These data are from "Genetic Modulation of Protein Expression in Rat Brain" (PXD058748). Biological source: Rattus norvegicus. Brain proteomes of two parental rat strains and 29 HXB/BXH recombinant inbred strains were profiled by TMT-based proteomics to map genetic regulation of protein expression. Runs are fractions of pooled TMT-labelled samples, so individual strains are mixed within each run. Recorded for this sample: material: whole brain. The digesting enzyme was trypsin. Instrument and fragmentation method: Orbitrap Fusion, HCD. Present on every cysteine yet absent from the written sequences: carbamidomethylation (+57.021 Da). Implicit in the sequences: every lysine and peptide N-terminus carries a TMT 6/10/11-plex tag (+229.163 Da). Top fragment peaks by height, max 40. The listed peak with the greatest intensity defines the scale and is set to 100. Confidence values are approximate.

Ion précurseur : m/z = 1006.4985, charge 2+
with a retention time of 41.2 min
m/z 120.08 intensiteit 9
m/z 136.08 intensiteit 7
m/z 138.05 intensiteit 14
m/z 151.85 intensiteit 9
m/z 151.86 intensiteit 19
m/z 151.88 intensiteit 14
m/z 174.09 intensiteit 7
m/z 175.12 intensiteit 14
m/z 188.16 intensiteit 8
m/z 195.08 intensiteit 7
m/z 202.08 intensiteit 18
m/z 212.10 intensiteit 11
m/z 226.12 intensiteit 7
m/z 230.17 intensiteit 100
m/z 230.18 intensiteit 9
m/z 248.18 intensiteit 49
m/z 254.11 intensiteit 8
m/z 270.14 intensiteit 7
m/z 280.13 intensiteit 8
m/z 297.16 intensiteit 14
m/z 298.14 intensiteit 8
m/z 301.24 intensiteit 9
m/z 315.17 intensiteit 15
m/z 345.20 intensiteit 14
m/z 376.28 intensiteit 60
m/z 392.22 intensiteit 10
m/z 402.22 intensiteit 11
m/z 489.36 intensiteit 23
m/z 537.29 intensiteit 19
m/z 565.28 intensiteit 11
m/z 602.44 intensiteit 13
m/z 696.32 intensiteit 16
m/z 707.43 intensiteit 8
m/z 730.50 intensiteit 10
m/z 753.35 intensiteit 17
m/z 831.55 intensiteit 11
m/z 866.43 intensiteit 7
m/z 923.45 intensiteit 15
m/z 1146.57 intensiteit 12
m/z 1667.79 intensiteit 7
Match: DGYMGIGLSAQGVNMNR, almost certain
Modified residues: only the fixed ones | Matched intensity: 39% | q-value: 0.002 | Stretches of unproven order: L8-N16
Fragment matches:
* 175.12 = y1
* 1146.57 = y11
* 1667.79 = y16
* 345.20 = b1
* 402.22 = b2
* 565.28 = b3
* 696.32 = b4
* 753.35 = b5
* 866.43 = b6
* 923.45 = b7
* 537.29 = a3
* 136.08 = Y immonium
* 230.17 = whole tag